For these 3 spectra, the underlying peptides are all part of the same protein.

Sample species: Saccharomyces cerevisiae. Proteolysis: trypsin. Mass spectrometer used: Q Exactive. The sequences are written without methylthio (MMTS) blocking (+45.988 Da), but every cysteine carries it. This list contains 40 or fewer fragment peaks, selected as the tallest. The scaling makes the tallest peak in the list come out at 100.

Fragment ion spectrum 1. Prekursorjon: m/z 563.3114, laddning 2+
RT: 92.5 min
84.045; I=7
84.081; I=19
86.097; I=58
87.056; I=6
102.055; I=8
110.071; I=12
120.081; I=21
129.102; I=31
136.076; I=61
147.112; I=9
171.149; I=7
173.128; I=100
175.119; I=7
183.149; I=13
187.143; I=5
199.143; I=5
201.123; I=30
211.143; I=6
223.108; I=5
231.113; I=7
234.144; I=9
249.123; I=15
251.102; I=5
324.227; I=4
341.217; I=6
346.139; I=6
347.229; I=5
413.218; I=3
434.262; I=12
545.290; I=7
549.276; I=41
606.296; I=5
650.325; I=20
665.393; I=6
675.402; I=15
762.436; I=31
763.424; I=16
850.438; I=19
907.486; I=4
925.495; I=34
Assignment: SLYSLQSISK
Conf.: very strong
Peak identities: 84.045 imm(Q-NH3) | 84.081 imm(K-NH3) | 86.097 imm(L/I) | 129.102 y1-H2O | 136.076 imm(Y) | 147.112 y1 | 173.128 a2 | 201.123 b2 | 223.108 int(YS-CO) | 234.144 y2 | 251.102 int(YS) | 347.229 y3 | 434.262 y4 | 545.290 y5-NH3 | 675.402 y6 | 762.436 y7 | 907.486 y8-H2O | 925.495 y8

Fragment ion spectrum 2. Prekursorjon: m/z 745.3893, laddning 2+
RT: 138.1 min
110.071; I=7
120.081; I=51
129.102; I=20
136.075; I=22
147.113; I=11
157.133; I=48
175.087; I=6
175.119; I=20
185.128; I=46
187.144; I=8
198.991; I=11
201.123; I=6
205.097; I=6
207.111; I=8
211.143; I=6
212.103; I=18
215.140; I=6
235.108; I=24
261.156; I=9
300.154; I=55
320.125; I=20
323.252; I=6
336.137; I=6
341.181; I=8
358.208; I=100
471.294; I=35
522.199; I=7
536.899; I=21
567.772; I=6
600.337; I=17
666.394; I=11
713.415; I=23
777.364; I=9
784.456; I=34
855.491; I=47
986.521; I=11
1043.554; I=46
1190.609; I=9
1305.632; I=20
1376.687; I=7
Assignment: IADFGMAALELPNK
Conf.: very strong
Peak identities: 120.081 imm(F) | 129.102 y1-H2O | 147.113 y1 | 157.133 a2 | 185.128 b2 | 205.097 int(FG) | 211.143 int(LP) | 212.103 int(PN) | 261.156 y2 | 300.154 b3 | 320.125 int(DFG) | 336.137 int(FGM) | 341.181 y3-NH3 | 358.208 y3 | 471.294 y4 | 600.337 y5 | 713.415 y6 | 777.364 b8 | 784.456 y7 | 855.491 y8 | 986.521 y9 | 1043.554 y10 | 1190.609 y11 | 1305.632 y12 | 1376.687 y13

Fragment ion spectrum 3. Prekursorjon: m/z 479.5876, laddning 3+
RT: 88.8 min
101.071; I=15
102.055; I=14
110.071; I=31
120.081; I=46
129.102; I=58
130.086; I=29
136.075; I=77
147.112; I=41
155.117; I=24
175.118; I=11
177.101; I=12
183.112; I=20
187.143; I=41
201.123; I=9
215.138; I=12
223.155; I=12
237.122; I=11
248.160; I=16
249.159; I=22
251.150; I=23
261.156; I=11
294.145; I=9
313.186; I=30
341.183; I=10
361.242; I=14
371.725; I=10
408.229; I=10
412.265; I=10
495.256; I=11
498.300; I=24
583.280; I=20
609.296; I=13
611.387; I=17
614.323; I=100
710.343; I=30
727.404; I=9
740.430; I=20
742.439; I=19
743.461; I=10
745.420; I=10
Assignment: RAALSDITNSFNK
Conf.: very strong
Peak identities: 120.081 imm(F) | 129.102 y1-H2O | 130.086 y1-NH3 | 147.112 y1 | 261.156 y2 | 412.265 b4 | 495.256 y4 | 609.296 y5 | 614.323 b6 | 710.343 y6 | 727.404 b7

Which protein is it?
Probable serine/threonine-protein kinase HSL1 (HSL1, P34244).